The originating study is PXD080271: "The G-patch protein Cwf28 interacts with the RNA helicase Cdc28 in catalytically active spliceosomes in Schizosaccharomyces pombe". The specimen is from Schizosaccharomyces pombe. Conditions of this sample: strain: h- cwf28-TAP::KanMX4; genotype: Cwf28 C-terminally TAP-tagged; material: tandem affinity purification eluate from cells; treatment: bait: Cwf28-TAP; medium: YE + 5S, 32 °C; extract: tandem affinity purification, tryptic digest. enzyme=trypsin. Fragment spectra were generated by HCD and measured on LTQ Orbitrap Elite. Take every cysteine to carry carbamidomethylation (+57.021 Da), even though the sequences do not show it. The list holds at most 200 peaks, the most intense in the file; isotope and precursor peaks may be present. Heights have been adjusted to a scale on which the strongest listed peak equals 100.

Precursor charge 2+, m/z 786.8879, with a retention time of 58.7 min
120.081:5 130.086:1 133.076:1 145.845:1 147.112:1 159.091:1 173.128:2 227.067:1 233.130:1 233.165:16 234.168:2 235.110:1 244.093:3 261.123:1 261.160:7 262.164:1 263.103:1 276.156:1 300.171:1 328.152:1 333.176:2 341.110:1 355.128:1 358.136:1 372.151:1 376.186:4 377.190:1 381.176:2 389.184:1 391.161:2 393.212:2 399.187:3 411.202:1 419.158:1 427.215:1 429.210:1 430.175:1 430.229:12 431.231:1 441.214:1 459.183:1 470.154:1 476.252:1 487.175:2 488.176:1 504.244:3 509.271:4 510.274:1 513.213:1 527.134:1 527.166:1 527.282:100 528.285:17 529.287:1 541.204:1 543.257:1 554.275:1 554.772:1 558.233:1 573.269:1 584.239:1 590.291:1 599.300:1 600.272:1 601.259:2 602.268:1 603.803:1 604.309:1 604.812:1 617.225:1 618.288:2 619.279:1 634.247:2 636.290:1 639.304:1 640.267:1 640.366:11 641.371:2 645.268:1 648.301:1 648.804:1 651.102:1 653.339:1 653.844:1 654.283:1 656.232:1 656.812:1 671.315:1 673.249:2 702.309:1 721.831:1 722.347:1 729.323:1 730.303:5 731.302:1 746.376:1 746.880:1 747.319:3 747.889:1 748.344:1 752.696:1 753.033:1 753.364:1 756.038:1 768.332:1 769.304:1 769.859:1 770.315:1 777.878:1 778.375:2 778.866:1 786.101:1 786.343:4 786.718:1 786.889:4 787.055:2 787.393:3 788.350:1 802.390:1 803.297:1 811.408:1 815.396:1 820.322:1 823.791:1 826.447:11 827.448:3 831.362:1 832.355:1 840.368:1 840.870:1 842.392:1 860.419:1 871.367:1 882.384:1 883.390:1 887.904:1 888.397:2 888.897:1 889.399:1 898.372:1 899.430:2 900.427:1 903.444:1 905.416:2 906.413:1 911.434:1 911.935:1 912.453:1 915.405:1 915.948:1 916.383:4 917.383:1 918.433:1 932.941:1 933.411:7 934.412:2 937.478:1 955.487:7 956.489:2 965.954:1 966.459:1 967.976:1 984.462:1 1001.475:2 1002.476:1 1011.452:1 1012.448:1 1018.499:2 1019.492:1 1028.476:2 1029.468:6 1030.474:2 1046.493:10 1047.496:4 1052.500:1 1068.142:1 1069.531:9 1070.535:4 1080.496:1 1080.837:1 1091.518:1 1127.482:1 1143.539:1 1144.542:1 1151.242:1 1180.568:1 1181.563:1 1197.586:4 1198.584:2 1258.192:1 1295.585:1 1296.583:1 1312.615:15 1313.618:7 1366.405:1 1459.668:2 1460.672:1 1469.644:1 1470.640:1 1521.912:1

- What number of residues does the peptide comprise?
  13 residues.

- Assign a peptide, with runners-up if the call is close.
  LFDQNEWLPPGEK [99%]

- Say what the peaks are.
  147.11 → y1
276.16 → y2
333.18 → y3
430.23 → y4
527.28 → y5
640.37 → y6
826.45 → y7
955.49 → y8
1069.53 → y9
1197.59 → y10
599.30 → y10²⁺
1312.62 → y11
656.81 → y11²⁺
261.16 → b2
376.19 → b3
504.24 → b4
618.29 → b5
933.41 → b7
1046.49 → b8
1143.54 → b9
130.09 → y1-NH3
509.27 → y5-H2O
937.48 → y8-H2O
1052.50 → y9-NH3
1180.57 → y10-NH3
590.29 → y10-H2O²⁺
1295.59 → y11-NH3
648.30 → y11-NH3²⁺
721.83 → y12-NH3²⁺
600.27 → b5-H2O
601.26 → b5-NH3
729.32 → b6-H2O
730.30 → b6-NH3
915.41 → b7-H2O
916.38 → b7-NH3
1028.48 → b8-H2O
1029.47 → b8-NH3
233.17 → a2
476.25 → a4
905.42 → a7
1018.50 → a8
777.88 → parent-H2O²⁺
778.38 → parent-NH3²⁺
786.89 → parent²⁺
235.11 → int(FD-CO)
244.09 → int(DQ)
263.10 → int(FD)
300.17 → int(WL)
358.14 → int(DQN)
372.15 → int(QNE)
381.18 → int(PPGE)
391.16 → int(FDQ)
411.20 → int(EWL-H2O)
429.21 → int(EWL)
430.18 → int(NEW)
487.18 → int(DQNE)
543.26 → int(NEWL)
558.23 → int(QNEW)
120.08 → imm. F
159.09 → imm. W
234.17 → a2 iso1
262.16 → b2 iso1
377.19 → b3 iso1
431.23 → y4 iso1
488.18 → int(DQNE) iso1
510.27 → y5-H2O iso1
528.29 → y5 iso1
529.29 → y5 iso2
602.27 → b5-NH3 iso1
641.37 → y6 iso1
648.80 → y11-NH3²⁺ iso1
731.30 → b6-NH3 iso1
787.39 → parent²⁺ iso1
827.45 → y7 iso1
906.41 → a7 iso1
917.38 → b7-NH3 iso1
934.41 → b7 iso1
956.49 → y8 iso1
1030.47 → b8-NH3 iso1
1047.50 → b8 iso1
1070.54 → y9 iso1
1144.54 → b9 iso1
1181.56 → y10-NH3 iso1
1198.58 → y10 iso1
1296.58 → y11-NH3 iso1
1313.62 → y11 iso1

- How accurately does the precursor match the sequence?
  We calculate m/z 786.8883, so the error is -0.5 ppm.